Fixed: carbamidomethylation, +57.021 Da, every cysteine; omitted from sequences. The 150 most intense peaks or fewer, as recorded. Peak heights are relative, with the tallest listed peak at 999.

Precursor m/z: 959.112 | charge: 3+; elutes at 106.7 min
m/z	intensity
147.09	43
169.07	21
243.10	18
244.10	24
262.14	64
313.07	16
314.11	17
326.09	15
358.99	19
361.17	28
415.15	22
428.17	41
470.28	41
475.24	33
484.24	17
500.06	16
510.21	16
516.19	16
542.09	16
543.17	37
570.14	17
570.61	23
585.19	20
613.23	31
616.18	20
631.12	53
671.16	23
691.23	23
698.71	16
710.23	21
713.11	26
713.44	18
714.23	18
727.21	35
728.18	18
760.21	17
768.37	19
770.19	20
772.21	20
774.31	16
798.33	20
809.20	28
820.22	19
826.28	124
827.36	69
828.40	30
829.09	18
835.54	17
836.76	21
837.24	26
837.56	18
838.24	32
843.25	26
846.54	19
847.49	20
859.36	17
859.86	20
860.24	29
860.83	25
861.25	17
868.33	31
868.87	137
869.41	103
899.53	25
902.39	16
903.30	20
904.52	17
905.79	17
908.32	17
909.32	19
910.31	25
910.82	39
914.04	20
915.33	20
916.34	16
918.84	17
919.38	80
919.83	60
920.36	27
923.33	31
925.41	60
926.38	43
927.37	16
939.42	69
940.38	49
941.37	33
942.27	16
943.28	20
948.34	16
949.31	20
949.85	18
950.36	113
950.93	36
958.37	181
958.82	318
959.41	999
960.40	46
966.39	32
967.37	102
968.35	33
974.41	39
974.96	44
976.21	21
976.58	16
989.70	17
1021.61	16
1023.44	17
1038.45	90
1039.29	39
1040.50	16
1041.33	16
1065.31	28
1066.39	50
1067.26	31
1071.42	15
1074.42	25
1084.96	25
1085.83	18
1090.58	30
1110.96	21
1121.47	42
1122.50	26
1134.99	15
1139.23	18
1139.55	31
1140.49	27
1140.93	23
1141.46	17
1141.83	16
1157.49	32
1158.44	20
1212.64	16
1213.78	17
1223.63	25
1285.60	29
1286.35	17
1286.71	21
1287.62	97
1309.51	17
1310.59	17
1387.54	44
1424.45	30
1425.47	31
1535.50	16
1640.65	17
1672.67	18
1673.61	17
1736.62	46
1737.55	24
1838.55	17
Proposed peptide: LPADSENVLVTPSQDDQVEM(ox)SQ(deam)NVDK [0.75] / LPADSENVLVTPSQDDQVEM(ox)SQN(deam)VDK [0.20]
Same sequence; the site is what is uncertain.
Fragment ions, taking the likeliest candidate:
- y1, 147.09
- y2, 262.14
- y3, 361.17
- y4, 475.24
- y6, 691.23
- y7, 838.24
- y8, 967.37
- y9, 1066.39
- y11, 1309.51
- y12, 1424.45
- y15, 1736.62
- y15^2, 868.87
- y16^2, 919.38
- b6, 613.23
- b7, 727.21
- b8, 826.28
- b9, 939.42
- b10, 1038.45
- b11, 1139.55
- y2-H2O, 244.10
- y8-H2O, 949.31
- b7-NH3, 710.23
- a6, 585.19
- a8, 798.33
- b7 iso1, 728.18
- b8 iso1, 827.36
- b9 iso1, 940.38
- y8 iso1, 968.35
- b10 iso1, 1039.29
- y9 iso1, 1067.26
- b11 iso1, 1140.49
- y11 iso1, 1310.59
- y12 iso1, 1425.47
- y15 iso1, 1737.55

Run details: The sample was prepared from Mus musculus. The protease here was trypsin. Data were collected with HCD fragmentation on Orbitrap Fusion Lumos. The fragment scans are low resolution (about ±0.5 m/z).